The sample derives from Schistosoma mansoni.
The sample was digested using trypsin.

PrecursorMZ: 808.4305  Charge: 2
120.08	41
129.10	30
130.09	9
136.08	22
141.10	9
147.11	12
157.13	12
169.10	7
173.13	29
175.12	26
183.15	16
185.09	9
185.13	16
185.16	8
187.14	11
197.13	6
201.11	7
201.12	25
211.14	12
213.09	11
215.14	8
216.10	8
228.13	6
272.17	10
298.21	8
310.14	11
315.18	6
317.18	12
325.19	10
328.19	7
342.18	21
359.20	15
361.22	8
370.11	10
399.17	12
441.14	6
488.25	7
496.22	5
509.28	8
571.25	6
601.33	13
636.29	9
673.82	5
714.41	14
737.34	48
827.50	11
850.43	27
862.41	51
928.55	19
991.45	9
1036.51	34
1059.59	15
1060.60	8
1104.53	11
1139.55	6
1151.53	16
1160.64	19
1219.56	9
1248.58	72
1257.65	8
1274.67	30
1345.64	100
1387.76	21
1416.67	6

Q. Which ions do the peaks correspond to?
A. 175.12 (y1 +R) | 272.17 (y2 +P) | 359.20 (y3 +S) | 488.25 (y4 +E) | 601.33 (y5 +I) | 714.41 (y6 +I) | 827.50 (y7 +L) | 928.55 (y8 +T) | 1059.59 (y9 +M) | 1160.64 (y10 +T) | 1274.67 (y11 +N) | 1387.76 (y12 +L) | 342.18 (b3 +MPL) | 1257.65 (b11) | 201.11 (a2) | 325.19 (internal PLN)

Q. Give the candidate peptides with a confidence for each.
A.
#1 MPLNTMTLIIESPR, 99%
Another precursor seems to contribute: SIAPPDWITMC[+57.0215]VAR (2+, m/z 808.90): 201.12 (b2) | 636.29 (y5) | 737.34 (y6) | 850.43 (y7) | 1036.51 (y8) | 1151.53 (y9) | 1248.58 (y10) | 1345.64 (y11) | 1416.67 (y12)